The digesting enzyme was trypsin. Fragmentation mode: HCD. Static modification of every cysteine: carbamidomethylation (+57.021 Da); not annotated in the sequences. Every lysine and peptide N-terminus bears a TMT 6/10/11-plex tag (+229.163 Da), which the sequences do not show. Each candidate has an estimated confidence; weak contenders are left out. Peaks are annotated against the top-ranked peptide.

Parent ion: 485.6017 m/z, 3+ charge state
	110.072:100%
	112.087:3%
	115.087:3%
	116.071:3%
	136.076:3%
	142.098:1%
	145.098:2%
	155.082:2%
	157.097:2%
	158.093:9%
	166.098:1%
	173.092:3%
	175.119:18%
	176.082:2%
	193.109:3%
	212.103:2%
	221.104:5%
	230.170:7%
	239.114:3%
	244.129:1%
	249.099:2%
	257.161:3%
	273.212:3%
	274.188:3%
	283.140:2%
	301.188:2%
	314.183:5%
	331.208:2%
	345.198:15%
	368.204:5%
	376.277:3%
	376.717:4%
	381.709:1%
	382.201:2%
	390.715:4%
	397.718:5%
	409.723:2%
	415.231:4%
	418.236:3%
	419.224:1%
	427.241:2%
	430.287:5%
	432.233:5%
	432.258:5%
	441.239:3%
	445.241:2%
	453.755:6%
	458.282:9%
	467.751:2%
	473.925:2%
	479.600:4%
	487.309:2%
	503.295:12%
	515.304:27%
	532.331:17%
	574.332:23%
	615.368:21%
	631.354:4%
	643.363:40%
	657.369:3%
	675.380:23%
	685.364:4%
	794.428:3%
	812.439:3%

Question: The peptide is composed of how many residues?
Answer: Length: 12 residues.

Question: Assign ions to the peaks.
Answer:
y1+ +R	175.119
y2+ +V	274.188
y3+ +G	331.208
y4+ +T	432.258
y5+ +A	503.295
y6+ +A	574.332
y7+ +T	675.380
y8+ +H	812.439
b1+ +D	345.198
b2+ +L	458.282
b3+ +G	515.304
b4+ +Q	643.363
b5++ +H	390.715
b6++ +T	441.239
y1-NH3+	158.093
y2-NH3+	257.161
y3-NH3+	314.183
y4-NH3+	415.231
y7-H2O+	657.369
y8-H2O+	794.428
y8-H2O++	397.718
b5-H2O++	381.709
b5-NH3++	382.201
b6-H2O++	432.233
b7-H2O++	467.751
a2+	430.287
a3+	487.309
a4+	615.368
precursor-H2O+++	479.600
internal TA-CO	145.098
internal TA-H2O	155.082
internal GV	157.097
internal TA	173.092
internal HT-H2O	221.104
internal HT	239.114
internal TAA	244.129
imm. H	110.072
imm. R-NH3	112.087
whole tag	230.170

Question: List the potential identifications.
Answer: DLGQHTAATGVR
Chance of being right: 99%
Also possible: none found